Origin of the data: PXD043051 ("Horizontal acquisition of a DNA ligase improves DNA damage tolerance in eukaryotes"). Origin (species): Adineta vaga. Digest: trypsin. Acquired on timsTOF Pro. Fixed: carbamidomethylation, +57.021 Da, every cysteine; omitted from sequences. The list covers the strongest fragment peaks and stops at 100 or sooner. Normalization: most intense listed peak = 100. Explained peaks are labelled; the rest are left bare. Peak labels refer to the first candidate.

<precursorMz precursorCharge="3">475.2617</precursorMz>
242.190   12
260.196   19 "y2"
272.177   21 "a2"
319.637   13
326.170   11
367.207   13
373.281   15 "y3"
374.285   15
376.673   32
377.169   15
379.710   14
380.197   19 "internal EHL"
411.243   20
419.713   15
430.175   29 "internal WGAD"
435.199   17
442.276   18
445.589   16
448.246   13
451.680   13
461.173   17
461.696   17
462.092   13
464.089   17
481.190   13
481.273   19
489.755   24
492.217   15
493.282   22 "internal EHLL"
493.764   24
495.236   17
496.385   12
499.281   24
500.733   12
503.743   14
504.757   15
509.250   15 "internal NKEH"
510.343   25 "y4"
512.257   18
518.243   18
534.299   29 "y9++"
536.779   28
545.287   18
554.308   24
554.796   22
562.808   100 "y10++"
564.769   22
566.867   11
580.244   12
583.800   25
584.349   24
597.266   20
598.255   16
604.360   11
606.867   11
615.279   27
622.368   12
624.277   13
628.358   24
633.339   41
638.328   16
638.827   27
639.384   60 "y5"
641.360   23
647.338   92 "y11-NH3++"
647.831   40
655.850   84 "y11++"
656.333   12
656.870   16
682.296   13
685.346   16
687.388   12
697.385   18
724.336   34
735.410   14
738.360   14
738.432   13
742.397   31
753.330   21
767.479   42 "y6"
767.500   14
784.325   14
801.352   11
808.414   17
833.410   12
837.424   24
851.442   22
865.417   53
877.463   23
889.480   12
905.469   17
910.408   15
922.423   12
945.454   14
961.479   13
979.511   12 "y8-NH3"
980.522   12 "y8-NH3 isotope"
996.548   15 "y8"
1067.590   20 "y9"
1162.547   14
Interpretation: IWGADNKEHLLK - 99%
Calculated monoisotopic mass: 1422.7619 Da | Error: +0.9 ppm | Backbone bonds with an ion: 9 of 11 | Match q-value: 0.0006